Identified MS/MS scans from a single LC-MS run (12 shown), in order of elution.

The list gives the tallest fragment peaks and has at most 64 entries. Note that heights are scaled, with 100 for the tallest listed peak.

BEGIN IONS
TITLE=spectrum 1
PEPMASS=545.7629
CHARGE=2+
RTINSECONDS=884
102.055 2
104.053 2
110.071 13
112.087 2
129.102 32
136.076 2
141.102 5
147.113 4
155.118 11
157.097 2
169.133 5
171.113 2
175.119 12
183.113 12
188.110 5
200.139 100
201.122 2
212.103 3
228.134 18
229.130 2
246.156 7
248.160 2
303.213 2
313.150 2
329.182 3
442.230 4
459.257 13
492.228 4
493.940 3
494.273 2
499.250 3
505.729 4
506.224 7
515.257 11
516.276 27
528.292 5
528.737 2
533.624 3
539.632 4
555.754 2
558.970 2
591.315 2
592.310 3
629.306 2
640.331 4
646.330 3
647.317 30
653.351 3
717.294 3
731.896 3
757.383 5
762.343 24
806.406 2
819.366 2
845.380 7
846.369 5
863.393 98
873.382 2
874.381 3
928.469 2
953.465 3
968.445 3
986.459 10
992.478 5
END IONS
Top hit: NITDMGPNTK
How sure: 0.99
Peak assignments: immonium M = 104.05, y1-H2O = 129.10, y1 = 147.11, a2 = 200.14, int. PN = 212.10, b2 = 228.13, y2 = 248.16, int. PNT = 313.15, b3 = 329.18, y4-NH3 = 442.23, y4 = 459.26, y5-NH3 = 499.25, y5 = 516.28, y6-H2O = 629.31, y6 = 647.32, y7 = 762.34, y8-H2O = 845.38, y8-NH3 = 846.37, y8 = 863.39

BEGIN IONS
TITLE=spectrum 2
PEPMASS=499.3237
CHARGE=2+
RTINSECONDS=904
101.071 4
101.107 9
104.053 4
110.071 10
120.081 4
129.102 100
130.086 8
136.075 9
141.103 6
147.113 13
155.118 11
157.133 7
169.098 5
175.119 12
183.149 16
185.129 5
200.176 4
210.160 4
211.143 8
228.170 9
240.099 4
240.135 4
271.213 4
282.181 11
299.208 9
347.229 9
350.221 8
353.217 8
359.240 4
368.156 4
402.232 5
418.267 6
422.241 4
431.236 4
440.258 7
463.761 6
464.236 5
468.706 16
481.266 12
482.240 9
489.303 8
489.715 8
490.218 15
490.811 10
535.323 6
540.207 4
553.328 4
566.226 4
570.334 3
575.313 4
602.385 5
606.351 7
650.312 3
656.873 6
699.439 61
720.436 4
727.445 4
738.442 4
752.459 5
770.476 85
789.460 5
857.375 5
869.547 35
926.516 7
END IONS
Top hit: KVAPLAASLK
How sure: 0.99
Peak assignments: a1 = 101.11, y1-H2O = 129.10, y1-NH3 = 130.09, int. AP-CO = 141.10, y1 = 147.11, int. LA-CO = 157.13, int. AP = 169.10, int. LA = 185.13, a2 = 200.18, b2-H2O = 210.16, b2-NH3 = 211.14, b2 = 228.17, a3 = 271.21, b3-NH3 = 282.18, b3 = 299.21, y3 = 347.23, y7++ = 350.22, int. APLA = 353.22, y4 = 418.27, y5 = 489.30, parent-NH3++ = 490.81, y6 = 602.39, y7 = 699.44, b8-H2O = 720.44, y8-H2O = 752.46, y8 = 770.48, y9 = 869.55

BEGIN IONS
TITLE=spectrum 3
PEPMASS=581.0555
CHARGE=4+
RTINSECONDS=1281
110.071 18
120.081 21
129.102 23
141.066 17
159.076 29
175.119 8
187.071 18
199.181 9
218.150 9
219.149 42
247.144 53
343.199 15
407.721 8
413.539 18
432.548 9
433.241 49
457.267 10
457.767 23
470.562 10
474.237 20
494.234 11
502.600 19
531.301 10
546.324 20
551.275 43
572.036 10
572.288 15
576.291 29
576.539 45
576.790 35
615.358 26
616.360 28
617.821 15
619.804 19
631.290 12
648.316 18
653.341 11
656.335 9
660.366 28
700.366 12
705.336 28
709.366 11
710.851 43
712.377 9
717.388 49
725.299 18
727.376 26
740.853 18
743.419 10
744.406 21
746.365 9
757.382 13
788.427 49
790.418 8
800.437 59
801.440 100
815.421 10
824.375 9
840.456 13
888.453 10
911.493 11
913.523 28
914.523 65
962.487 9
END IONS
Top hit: GEGIHHIAFKTNDIAGNISQAK
How sure: 0.99
Peak assignments: immonium H = 110.07, immonium F = 120.08, y1-H2O = 129.10, a2 = 159.08, b2 = 187.07, y2 = 218.15, y4 = 433.24, b13+++ = 474.24, b5 = 494.23, y5 = 546.32, parent-NH3++++ = 576.79, b6 = 631.29, b12++ = 653.34, y6 = 660.37, y7-NH3 = 700.37, b13++ = 710.85, y20+++ = 712.38, y7 = 717.39, y8 = 788.43, b8 = 815.42, b17++ = 888.45, b9 = 962.49
Apparently also in the isolation window: VFIGQGQAIAR [z=2] - y1 = 175.12, b2 = 247.14, y6 = 615.36, y7 = 743.42, y8 = 800.44, y9 = 913.52

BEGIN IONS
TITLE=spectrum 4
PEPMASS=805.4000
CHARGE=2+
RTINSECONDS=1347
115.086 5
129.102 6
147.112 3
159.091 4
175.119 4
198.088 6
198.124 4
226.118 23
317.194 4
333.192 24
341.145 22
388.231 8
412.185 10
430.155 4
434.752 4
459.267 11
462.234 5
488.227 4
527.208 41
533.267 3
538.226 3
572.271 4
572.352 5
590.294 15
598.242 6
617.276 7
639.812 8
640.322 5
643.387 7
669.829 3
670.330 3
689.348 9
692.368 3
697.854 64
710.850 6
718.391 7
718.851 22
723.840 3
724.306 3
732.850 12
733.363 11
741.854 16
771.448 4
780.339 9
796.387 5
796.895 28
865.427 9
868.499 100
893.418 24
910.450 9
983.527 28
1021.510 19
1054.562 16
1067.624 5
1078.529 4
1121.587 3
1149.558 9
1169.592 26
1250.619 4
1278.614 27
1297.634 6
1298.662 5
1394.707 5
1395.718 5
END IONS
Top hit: GSAPQDADPQALAAAAR
How sure: 0.99
Peak assignments: y1 = 175.12, b3-H2O = 198.09, int. PQ-CO = 198.12, int. PQ = 226.12, y3 = 317.19, int. PQD = 341.15, y4 = 388.23, int. APQD = 412.19, int. QDAD = 430.16, y9++ = 434.75, y5 = 459.27, int. PQDAD = 527.21, b6-H2O = 538.23, y6 = 572.35, y13-H2O++ = 640.32, y7 = 643.39, y14-NH3++ = 689.35, y14++ = 697.85, y8 = 771.45, parent-H2O++ = 796.39, parent-NH3++ = 796.90, y9 = 868.50, y10 = 983.53, y11 = 1054.56, y12 = 1169.59, y14 = 1394.71, y14 isotope = 1395.72

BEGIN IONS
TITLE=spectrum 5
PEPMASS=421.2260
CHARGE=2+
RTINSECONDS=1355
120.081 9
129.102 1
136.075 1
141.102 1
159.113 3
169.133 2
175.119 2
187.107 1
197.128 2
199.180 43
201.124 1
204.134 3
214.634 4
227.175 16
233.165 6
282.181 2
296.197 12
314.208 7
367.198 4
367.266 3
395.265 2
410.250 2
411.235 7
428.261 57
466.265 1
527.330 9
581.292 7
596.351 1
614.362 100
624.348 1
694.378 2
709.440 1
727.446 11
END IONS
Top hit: FIDVYGK
How sure: 0.90
Peak assignments: immonium F = 120.08, y1-H2O = 129.10, immonium Y = 136.08, y2-NH3 = 187.11, y2 = 204.13, a2 = 233.17, y3 = 367.20, y4 = 466.27, y5 = 581.29, y6 = 694.38
Apparently also in the isolation window: LLSVPVGR [z=2] - y1 = 175.12, b2 = 227.18, b3 = 314.21, y4 = 428.26, y5 = 527.33, y6 = 614.36, y7 = 727.45

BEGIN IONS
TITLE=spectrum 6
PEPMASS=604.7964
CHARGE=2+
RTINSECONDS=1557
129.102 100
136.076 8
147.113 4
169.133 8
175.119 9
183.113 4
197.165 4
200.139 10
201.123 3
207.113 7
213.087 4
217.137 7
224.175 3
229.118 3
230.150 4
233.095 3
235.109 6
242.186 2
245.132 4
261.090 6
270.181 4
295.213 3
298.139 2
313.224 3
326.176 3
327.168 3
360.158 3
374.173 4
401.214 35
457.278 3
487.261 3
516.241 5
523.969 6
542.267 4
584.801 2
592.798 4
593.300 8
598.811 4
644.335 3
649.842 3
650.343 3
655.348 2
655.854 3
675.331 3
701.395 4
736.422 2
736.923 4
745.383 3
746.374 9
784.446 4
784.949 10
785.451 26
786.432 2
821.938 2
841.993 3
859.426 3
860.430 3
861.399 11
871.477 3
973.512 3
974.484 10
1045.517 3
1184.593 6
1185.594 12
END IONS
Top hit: YALDAEELER
How sure: 0.99
Peak assignments: immonium Y = 136.08, y1 = 175.12, a2 = 207.11, b2 = 235.11, b5-H2O = 516.24, y5 = 675.33, y6 = 746.37, y7 = 861.40, y8 = 974.48, y9 = 1045.52

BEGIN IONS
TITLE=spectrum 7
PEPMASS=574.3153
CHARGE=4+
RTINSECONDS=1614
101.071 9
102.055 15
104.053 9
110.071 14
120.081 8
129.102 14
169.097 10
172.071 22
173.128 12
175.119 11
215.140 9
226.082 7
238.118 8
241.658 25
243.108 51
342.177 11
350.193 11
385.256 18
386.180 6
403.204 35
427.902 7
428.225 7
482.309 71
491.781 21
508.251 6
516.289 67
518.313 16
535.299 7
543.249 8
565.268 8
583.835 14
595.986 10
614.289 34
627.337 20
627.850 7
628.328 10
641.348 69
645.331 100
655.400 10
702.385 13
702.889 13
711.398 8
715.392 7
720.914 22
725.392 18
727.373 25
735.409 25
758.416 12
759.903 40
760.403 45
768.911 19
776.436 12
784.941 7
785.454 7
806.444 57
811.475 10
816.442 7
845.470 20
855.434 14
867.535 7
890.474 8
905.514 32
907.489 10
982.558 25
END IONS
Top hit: DHRPLLLHPAMPASIEINNR
How sure: 0.90
Peak assignments: immonium E = 102.06, immonium M = 104.05, immonium H = 110.07, int. PA = 169.10, y1 = 175.12, int. INN = 342.18, y3-NH3 = 386.18, y3 = 403.20, b11+++ = 427.90, b8++ = 491.78, y4 = 516.29, b11++ = 641.35, y5 = 645.33, b6-NH3 = 715.39, b13++ = 725.39, y6 = 758.42, b14-H2O++ = 759.90, b14-H2O++ isotope = 760.40, b14++ = 768.91, b15-H2O++ = 816.44, b8 = 982.56
Apparently also in the isolation window: AGREEALQMLEKKDTLPPIR [z=4] - y3 = 385.26, y4 = 482.31, b5 = 543.25, b6 = 614.29, b7 = 727.37, b8 = 855.43

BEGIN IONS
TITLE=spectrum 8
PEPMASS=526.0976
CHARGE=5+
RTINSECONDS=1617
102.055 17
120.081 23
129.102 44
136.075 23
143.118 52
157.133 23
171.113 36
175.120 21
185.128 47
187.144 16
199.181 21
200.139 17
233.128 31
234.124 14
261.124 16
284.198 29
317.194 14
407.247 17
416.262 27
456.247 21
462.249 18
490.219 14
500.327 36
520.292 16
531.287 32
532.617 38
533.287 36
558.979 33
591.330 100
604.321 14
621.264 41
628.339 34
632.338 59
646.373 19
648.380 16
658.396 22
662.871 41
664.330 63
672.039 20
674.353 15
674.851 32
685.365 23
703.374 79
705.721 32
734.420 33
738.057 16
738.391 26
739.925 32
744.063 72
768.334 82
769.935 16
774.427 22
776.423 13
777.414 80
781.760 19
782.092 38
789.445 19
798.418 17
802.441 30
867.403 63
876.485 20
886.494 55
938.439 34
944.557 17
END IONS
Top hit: IGLIDTLEPHELKQKHQIAGMVR
How sure: 0.99
Peak assignments: immonium E = 102.06, a2 = 143.12, b2 = 171.11, y1 = 175.12, b3 = 284.20, y8++ = 456.25, y4 = 462.25, y9++ = 520.29, y5 = 533.29, y14+++ = 558.98, y15+++ = 591.33, y6 = 646.37, y17+++ = 672.04, y18+++ = 705.72, y19+++ = 744.06, y7 = 774.43, y20+++ = 781.76, y20+++ isotope = 782.09, y15++ = 886.49
Apparently also in the isolation window: SGKYDILVATDVAAR [z=3] - y3 = 317.19, y4 = 416.26, y5 = 531.29, y6 = 632.34, b6 = 664.33, y7 = 703.37, b7 = 777.41, y8 = 802.44, b8 = 876.49

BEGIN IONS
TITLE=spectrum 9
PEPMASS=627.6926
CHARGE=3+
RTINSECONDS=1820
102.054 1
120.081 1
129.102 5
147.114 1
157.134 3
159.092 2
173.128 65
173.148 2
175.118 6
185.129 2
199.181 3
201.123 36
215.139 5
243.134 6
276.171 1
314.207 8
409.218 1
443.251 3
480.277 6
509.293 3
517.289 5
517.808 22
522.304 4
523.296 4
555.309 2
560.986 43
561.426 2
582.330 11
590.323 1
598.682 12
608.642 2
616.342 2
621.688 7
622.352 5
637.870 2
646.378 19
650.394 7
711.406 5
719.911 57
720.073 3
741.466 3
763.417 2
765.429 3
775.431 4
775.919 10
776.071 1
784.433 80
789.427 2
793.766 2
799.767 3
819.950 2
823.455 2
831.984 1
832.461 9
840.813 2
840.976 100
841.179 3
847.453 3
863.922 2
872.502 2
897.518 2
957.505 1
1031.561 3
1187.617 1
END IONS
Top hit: SLLEFKELRDKLYAR
How sure: 0.99
Peak assignments: immonium E = 102.05, immonium F = 120.08, a2 = 173.13, y1 = 175.12, b2 = 201.12, int. LE-CO = 215.14, int. LE = 243.13, int. FK = 276.17, b3 = 314.21, y3 = 409.22, b4 = 443.25, y8-NH3++ = 509.29, y8++ = 517.81, y4 = 522.30, y13+++ = 560.99, y9++ = 582.33, b5 = 590.32, y14+++ = 598.68, b10++ = 616.34, parent-H2O+++ = 621.69, y10-NH3++ = 637.87, y10++ = 646.38, y5 = 650.39, y11-NH3++ = 711.41, y11++ = 719.91, y6 = 765.43, y12-H2O++ = 775.43, y12-NH3++ = 775.92, y12++ = 784.43, y13-NH3++ = 832.46, y13++ = 840.98, b7 = 847.45, y14++ = 897.52

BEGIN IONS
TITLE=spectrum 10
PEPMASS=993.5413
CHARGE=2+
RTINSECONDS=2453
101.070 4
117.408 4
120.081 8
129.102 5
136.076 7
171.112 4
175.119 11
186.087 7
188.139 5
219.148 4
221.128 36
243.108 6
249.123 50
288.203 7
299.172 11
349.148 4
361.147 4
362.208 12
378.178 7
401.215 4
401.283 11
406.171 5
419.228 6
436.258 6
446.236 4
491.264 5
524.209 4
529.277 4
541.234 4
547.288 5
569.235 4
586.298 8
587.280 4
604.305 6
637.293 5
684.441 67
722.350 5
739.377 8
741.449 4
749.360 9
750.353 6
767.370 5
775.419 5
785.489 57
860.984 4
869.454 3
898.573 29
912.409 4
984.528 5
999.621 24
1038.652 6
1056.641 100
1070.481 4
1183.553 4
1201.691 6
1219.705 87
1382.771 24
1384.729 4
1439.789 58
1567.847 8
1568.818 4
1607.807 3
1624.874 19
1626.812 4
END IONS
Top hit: TFIGQGYYGTITPSVILR
How sure: 0.99
Peak assignments: immonium Q = 101.07, immonium F = 120.08, immonium Y = 136.08, int. IG = 171.11, y1 = 175.12, int. GQ = 186.09, a2 = 221.13, int. GQG = 243.11, b2 = 249.12, y2 = 288.20, int. IGQ = 299.17, int. QGY = 349.15, b3 = 362.21, b4-H2O = 401.22, y3 = 401.28, int. GQGY = 406.17, b4 = 419.23, b5-H2O = 529.28, b5 = 547.29, b6-H2O = 586.30, b6-NH3 = 587.28, b6 = 604.31, y6 = 684.44, a7 = 739.38, b7-H2O = 749.36, b7-NH3 = 750.35, b7 = 767.37, y14-H2O++ = 775.42, y7 = 785.49, y8 = 898.57, parent-H2O++ = 984.53, y9 = 999.62, y10 = 1056.64, y11-H2O = 1201.69, y11 = 1219.71, y12 = 1382.77, y13 = 1439.79, y14 = 1567.85, y15 = 1624.87

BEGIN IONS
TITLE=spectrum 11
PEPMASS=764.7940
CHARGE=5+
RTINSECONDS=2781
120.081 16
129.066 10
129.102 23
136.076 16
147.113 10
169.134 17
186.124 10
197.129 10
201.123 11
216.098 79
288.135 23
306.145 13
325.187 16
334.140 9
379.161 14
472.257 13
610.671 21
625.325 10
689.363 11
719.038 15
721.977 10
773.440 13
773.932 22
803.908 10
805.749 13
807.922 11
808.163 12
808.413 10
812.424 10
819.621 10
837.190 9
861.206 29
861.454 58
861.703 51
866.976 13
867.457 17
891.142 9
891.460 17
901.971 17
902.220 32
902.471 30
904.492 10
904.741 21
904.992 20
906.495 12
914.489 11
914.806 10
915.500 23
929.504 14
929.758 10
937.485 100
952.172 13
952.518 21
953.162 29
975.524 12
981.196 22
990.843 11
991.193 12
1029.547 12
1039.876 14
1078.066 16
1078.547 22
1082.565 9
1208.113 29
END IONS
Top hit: TNYPVQFIWAGKPYPMDHGAIEIFNRLNDLTAK
How sure: 0.90
Peak assignments: immonium F = 120.08, y1-H2O = 129.10, immonium Y = 136.08, y1 = 147.11, y2-NH3 = 201.12, b2 = 216.10, int. PVQ = 325.19, b3 = 379.16, int. PVQF = 472.26, y19+++ = 719.04, y13++ = 773.93, y21+++ = 805.75, y23+++ = 867.46, y24+++ = 891.14, y16++ = 906.50, y25+++ = 953.16, y26+++ = 990.84, y27+++ = 1039.88, y19++ = 1078.07, y28+++ = 1082.57, y21++ = 1208.11

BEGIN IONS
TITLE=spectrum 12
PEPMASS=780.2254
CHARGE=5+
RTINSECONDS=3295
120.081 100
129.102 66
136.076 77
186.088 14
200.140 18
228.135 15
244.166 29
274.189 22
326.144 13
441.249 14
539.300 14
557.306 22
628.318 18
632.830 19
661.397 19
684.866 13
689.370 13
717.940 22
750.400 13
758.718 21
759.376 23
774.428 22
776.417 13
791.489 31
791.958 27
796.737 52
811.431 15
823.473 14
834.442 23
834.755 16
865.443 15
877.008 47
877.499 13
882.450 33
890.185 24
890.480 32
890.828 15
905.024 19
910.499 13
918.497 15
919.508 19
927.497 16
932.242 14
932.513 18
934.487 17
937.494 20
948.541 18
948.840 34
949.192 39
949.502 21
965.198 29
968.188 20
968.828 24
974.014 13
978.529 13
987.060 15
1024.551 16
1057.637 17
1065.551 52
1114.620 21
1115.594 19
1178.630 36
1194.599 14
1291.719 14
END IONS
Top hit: QLMLAPNNIFSPASGKPIATPTQDIILGAYFLTHTR
How sure: 0.90
Peak assignments: immonium F = 120.08, immonium Y = 136.08, int. PNN = 326.14, int. PASGK = 441.25, b5-H2O = 539.30, b5 = 557.31, b7-H2O = 750.40, y6 = 774.43, b8 = 882.45, y7 = 937.49, y27+++ = 968.19, y17++ = 974.01, y9 = 1065.55, y20++ = 1114.62, y10 = 1178.63, y11 = 1291.72

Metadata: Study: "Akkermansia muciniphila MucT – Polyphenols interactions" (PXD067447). The sample originates from Akkermansia muciniphila ATCC BAA-835. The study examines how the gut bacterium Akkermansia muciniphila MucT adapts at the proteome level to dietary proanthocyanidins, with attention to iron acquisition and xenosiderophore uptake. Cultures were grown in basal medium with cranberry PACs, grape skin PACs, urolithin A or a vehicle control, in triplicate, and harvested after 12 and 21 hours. Recorded for this sample: strain: MucT (ATCC BAA-835); material: cells; medium: basal medium; treatment: vehicle control; time: 21 h. Proteolytic enzyme: trypsin. Instrument and fragmentation method: Orbitrap Exploris 480, HCD.